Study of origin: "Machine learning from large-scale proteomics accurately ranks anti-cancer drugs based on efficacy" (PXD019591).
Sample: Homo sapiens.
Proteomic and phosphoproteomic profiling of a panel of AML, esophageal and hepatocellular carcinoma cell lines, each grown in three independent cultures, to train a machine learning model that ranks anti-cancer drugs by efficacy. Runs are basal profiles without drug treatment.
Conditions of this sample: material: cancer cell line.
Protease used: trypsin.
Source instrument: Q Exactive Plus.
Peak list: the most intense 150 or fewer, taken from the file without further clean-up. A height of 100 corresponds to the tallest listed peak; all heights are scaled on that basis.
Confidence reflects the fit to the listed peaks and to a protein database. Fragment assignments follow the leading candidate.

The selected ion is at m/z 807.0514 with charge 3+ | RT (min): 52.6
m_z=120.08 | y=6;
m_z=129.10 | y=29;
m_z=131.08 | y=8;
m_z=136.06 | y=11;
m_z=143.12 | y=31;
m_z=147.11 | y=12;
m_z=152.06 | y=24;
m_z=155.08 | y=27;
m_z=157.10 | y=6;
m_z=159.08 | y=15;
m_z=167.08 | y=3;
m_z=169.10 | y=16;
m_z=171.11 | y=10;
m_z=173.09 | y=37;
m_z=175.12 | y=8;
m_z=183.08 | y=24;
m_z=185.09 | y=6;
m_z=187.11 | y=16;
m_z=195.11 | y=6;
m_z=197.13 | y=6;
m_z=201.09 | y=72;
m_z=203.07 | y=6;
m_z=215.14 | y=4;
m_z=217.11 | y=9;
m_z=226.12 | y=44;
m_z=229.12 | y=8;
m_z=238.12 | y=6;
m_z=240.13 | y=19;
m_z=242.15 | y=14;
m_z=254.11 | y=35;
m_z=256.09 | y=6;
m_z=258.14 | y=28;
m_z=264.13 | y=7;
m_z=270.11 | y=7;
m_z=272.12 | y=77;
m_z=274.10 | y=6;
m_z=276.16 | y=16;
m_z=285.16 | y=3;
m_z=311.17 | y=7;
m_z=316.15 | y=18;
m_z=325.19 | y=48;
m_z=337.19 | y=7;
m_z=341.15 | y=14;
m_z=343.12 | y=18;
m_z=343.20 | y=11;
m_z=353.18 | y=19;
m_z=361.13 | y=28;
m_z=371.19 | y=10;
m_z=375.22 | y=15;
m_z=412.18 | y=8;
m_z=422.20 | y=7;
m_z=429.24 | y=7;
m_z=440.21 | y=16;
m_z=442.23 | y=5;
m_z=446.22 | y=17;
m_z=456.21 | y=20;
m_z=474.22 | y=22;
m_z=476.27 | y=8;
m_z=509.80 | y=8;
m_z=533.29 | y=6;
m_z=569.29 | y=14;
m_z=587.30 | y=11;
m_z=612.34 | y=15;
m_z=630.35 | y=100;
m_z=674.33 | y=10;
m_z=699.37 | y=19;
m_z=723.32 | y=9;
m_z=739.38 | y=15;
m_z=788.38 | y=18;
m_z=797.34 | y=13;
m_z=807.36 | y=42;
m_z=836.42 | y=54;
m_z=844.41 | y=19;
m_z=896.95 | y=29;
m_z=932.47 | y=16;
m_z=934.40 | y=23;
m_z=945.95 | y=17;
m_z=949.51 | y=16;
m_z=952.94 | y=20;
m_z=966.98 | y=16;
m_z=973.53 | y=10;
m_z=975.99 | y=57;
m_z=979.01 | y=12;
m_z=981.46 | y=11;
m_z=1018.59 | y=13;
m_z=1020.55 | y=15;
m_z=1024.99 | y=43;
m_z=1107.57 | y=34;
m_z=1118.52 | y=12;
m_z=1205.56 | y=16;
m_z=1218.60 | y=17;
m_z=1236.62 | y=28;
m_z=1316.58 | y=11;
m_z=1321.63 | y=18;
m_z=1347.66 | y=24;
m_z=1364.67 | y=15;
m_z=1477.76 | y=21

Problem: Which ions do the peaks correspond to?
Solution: 147.11 y1+ +K, 276.16 y2+ +E, 375.22 y3+ +V, 476.27 y4+ +T, 533.29 y5+ +G, 630.35 y6+ +P, 797.34 y7+ +S[Phospho], 934.40 y8+ +H, 1118.52 y10+ +AI, 1205.56 y11+ +S, 788.38 y14++ +LQE, 945.95 y17++ +SDI, 981.46 y18++ +A, 1024.99 y19++ +S, 201.09 b2+ +EA, 272.12 b3+ +A, 371.19 b4+ +V, 844.41 b9+, 129.10 y1-H2O+, 258.14 y2-H2O+, 612.34 y6-H2O+, 699.37 y7-H3PO4+, 836.42 y8-H3PO4+, 949.51 y9-H3PO4+, 1020.55 y10-H3PO4+, 1107.57 y11-H3PO4+, 1236.62 y12-H3PO4+, 1316.58 y12-H2O+, 1364.67 y13-H3PO4+, 723.32 y13-NH3++, 1477.76 y14-H3PO4+, 739.38 y14-H3PO4++, 896.95 y17-H3PO4++, 932.47 y18-H3PO4++, 975.99 y19-H3PO4++, 183.08 b2-H2O+, 254.11 b3-H2O+, 353.18 b4-H2O+, 440.21 b5-H2O+, 173.09 a2+, 343.20 a4+, 131.08 int. SA-CO, 143.12 int. AV-CO, 155.08 int. PG, 159.08 int. SA, 169.10 int. VS-H2O, 171.11 int. AV, 187.11 int. VS, 203.07 int. SD, 229.12 int. DI, 242.15 int. LQ, 256.09 int. ASD-H2O, 274.10 int. ASD, 316.15 int. SDI, 361.13 int. SASD, 429.24 int. SDIL

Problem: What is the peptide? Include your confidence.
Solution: EAAVSASDILQESAIHS[Phospho]PGTVEK, probability 0.99

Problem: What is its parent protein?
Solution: Protein CUSTOS (CUSTOS, Q96C57), residues 163 to 185.

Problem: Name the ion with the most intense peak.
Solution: At m/z 630.35: y6+, corresponding to the last 6 residues (PGTVEK), charge 1+.

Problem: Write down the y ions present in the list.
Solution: y1, y2, y3, y4, y5, y6, y7, y8, y10, y11, y14, y17, y18 and y19.

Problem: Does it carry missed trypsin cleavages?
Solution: None present.